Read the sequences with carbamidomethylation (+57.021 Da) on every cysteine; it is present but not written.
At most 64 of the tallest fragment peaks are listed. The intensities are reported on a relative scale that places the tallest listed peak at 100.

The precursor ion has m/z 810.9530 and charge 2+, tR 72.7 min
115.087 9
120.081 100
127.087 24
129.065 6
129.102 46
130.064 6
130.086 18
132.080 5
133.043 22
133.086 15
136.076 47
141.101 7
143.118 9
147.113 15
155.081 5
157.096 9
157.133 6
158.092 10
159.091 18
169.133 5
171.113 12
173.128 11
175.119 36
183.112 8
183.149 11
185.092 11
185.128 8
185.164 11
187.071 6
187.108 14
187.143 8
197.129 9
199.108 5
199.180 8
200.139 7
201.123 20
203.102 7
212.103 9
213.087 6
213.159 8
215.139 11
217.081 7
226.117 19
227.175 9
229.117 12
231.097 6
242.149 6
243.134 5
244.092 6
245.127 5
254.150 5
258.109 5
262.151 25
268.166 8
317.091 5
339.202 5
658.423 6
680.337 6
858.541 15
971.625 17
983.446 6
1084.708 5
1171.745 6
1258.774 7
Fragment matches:
y1: 175.119
immonium C(cam): 133.043
y9: 971.625
y8: 858.541
b2-18: 185.092
y1-17: 158.092
b2: 203.102
y12: 1258.774
y6: 658.423
y11: 1171.745
y10: 1084.708
Peptide candidates:
1. TTCSSILSILLASVR, 90%
Modifications: only the fixed ones
Calculated mass: 1619.8916 Da
Cleavages seen: 8 of 14
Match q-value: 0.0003

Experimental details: The sample was digested using trypsin. MS/MS fragmentation: HCD.